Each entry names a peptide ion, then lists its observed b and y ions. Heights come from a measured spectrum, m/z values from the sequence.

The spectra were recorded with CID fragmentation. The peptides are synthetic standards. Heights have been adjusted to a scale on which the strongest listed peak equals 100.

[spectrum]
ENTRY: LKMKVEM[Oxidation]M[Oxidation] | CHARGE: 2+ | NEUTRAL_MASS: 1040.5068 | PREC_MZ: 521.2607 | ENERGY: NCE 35
mass/charge, rel. int., ion
166.053, 8, y1
242.186, 19, b2
313.089, 13, y2
373.227, 9, b3
438.738, 4, b7^2
442.131, 4, y3
464.719, 29, y7^2
501.322, 9, b4
541.200, 7, y4
600.390, 10, b5
669.295, 17, y5
729.433, 11, b6
800.335, 100, y6
876.468, 13, b7
928.430, 1, y7

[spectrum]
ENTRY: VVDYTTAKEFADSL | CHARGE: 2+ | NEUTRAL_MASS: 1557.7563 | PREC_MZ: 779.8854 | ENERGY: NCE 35
mass/charge, rel. int., ion
219.134, 1, y2
314.171, 9, b3
334.161, 14, y3
405.198, 10, y4
477.234, 8, b4
541.772, 1, y10^2
552.266, 16, y5
577.790, 3, b10^2
578.282, 16, b5
613.309, 9, b11^2
623.304, 2, y11^2
670.822, 64, b12^2
679.330, 14, b6
680.817, 10, y12^2
681.309, 16, y6
714.338, 100, b13^2
730.351, 4, y13^2
750.367, 33, b7
809.404, 46, y7
878.462, 13, b8
880.441, 35, y8
981.489, 44, y9
1007.504, 31, b9
1082.536, 35, y10
1154.573, 71, b10
1225.610, 64, b11
1245.600, 10, y11
1340.637, 38, b12
1360.627, 24, y12
1427.669, 3, b13

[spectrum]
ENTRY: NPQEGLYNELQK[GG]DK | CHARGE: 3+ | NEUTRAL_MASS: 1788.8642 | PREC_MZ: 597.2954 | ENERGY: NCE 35
mass/charge, rel. int., ion
212.103, 4, b2
262.140, 15, y2
316.672, 6, y4^2
340.162, 8, b3
373.214, 23, y5^2
437.735, 4, y6^2
469.204, 13, b4
494.757, 26, y7^2
504.278, 53, y3
526.226, 4, b5
576.288, 40, y8^2
632.336, 100, y4
632.830, 28, y9^2
639.310, 36, b6
661.341, 43, y10^2
725.862, 40, y11^2
745.420, 51, y5
764.873, 4, b12^2
789.892, 23, y12^2
802.373, 32, b7
822.387, 23, b13^2
838.418, 15, y13^2
874.463, 13, y6
916.416, 15, b8
988.506, 8, y7
1045.458, 34, b9
1158.543, 4, b10

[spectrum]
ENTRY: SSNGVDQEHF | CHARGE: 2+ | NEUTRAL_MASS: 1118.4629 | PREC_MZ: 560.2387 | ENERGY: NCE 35
mass/charge, rel. int., ion
175.071, 3, b2
289.114, 2, b3
303.145, 8, y2
346.136, 6, b4
416.185, 1, y7^2
432.188, 10, y3
445.204, 18, b5
473.207, 73, y8^2
477.699, 12, b9^2
516.723, 9, y9^2
675.273, 100, y5
688.290, 3, b7
774.342, 18, y6
817.332, 2, b8
831.363, 33, y7
945.406, 14, y8
954.391, 2, b9